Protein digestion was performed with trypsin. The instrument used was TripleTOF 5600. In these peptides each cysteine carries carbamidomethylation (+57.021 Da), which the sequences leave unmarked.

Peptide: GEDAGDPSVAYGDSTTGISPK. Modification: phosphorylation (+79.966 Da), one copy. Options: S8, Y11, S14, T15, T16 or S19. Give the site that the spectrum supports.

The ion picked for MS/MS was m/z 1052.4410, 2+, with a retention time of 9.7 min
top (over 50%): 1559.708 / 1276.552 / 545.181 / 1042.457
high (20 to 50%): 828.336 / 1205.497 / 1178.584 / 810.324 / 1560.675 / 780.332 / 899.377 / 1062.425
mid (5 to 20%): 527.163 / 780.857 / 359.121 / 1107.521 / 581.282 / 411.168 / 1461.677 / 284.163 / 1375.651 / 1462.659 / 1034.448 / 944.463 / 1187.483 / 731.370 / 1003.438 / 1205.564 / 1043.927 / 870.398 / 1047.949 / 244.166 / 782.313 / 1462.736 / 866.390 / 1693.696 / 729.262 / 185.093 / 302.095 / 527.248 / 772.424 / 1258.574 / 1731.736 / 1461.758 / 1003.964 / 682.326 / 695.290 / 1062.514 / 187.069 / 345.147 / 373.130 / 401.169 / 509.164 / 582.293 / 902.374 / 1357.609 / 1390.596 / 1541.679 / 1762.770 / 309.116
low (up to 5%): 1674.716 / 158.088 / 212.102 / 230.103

It sits on S19: GEDAGDPSVAYGDSTTGIS[+79.9663]PK. It is S19, and not T16, that fits y(3) at 411.168 and b(18) at 1693.696. Judged by y(3) at 411.168, y(6) at 682.326 and b(18) at 1693.696, the fit is to S19 and not to T15. S19 accounts for y(3) at 411.168, y(6) at 682.326 and b(18) at 1693.696, which S14 cannot do.

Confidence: firm, 98%
Identified fragments: int(PS) at 185.093 | b(2) at 187.069 | y(2) at 244.166 | b(3) at 302.095 | int(DAGD) at 359.121 | b(4) at 373.130 | y(3) at 411.168 | b(6)-18 at 527.163 | b(6) at 545.181 | y(6) at 682.326 | b(8) at 729.262 | y(15)-98(2+) at 731.370 | y(8)-98 at 772.424 | b(9)-18 at 810.324 | b(9) at 828.336 | y(17)(2+) at 866.390 | y(8) at 870.398 | b(10) at 899.377 | y(10)-98 at 944.463 | p-98(2+) at 1003.438 | a(11) at 1034.448 | y(10) at 1042.457 | p-17(2+) at 1043.927 | b(11) at 1062.425 | y(11)-98 at 1107.521 | y(12)-98 at 1178.584 | y(11)-18 at 1187.483 | y(11) at 1205.497 | y(12) at 1276.552 | y(13)-18 at 1357.609 | y(14) at 1462.659 | y(15)-18 at 1541.679 | y(15) at 1559.708 | y(16) at 1674.716 | b(18) at 1693.696 | y(17) at 1731.736 | b(19)-98 at 1762.770